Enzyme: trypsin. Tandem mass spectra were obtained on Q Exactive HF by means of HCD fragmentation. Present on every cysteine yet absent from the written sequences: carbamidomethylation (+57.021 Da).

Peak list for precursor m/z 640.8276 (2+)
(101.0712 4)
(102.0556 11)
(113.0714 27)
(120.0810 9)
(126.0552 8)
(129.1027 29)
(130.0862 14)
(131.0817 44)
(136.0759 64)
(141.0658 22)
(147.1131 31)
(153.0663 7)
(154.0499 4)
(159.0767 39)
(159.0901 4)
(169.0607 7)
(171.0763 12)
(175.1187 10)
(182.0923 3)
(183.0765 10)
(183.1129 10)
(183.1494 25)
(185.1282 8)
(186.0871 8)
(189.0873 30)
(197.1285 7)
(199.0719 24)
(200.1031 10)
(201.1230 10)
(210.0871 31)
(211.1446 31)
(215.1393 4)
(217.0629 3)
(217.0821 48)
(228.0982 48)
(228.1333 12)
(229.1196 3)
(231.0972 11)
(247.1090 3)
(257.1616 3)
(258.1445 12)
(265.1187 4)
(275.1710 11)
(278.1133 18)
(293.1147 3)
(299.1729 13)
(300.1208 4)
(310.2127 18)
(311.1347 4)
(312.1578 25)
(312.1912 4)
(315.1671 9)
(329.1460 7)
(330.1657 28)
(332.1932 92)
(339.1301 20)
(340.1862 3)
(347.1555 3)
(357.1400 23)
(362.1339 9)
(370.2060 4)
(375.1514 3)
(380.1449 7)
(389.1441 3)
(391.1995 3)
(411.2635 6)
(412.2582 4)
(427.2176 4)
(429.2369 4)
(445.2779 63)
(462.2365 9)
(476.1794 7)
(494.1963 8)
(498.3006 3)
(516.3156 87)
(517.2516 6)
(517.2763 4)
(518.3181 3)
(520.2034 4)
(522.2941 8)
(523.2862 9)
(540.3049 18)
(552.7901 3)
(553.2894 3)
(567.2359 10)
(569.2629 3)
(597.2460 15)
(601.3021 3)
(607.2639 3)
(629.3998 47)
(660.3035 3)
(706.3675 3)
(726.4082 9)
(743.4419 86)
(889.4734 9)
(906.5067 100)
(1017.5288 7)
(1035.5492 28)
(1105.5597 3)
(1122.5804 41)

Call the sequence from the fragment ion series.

A neutral mass of 1279.641 Da follows from the precursor at m/z 640.8276 with charge 2+.

y ions, from the C-terminus, starting at water plus a proton (19.018):
y1 147.1131: +128.0953 = K
y2 275.1710: +128.0579 = Q
y3 332.1932: +57.0222 = G
y4 445.2779: +113.0847 = L/I
y5 516.3156: +71.0377 = A
y6 629.3998: +113.0842 = L/I
y7 743.4419: +114.0421 = N
y8 906.5067: +163.0648 = Y
y9 1035.5492: +129.0425 = E
y10 1122.5804: +87.0312 = S
What is left from the last y ion to MH+: 158.07 = perhaps A + S, or G + T (order unknown)

From the N-terminus, the b series, with one proton (1.007) as its origin:
b2 159.0767: +158.0694 = perhaps A + S, or G + T (order unknown)
b4 375.1514: +216.0747 = perhaps D + T, or E + S (order unknown)

So far the sequence reads [gap 158.0694]SEYNLALGQK, with masses in place of the unread parts. L stands for leucine or isoleucine, which have the same mass.

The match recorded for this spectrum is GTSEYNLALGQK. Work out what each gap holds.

GT weighs 158.069, for the gap of 158.0694.
The peptide's calculated mass is 1279.641 Da.

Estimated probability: 99%
Annotation:
mz,ion
101.07,Imm-Q
102.06,Imm-E
129.10,y1-H2O
130.09,y1-NH3
131.08,a2
136.08,Imm-Y
141.07,b2-H2O
147.11,y1
159.08,b2
171.08,internal TS-H2O
185.13,internal LA
186.09,internal GQ
189.09,internal TS
199.07,internal SE-H2O
217.08,internal SE
228.10,b3-H2O
228.13,internal NL
257.16,y2-H2O
258.14,y2-NH3
265.12,internal EY-CO
275.17,y2
278.11,internal YN
293.11,internal EY
299.17,internal NLA
315.17,y3-NH3
332.19,y3
347.16,a4
357.14,b4-H2O
362.13,internal SEY-H2O
370.21,internal ALGQ
375.15,b4
380.14,internal SEY
391.20,internal YNL
412.26,internal NLAL
445.28,y4
462.24,internal YNLA
516.32,y5
520.20,b5-H2O
552.79,y10-H2O(2+)
553.29,y10-H2O(2+) isotope
629.40,y6
743.44,y7
889.47,y8-NH3
906.51,y8
1017.53,y9-H2O
1035.55,y9
1105.56,y10-NH3
1122.58,y10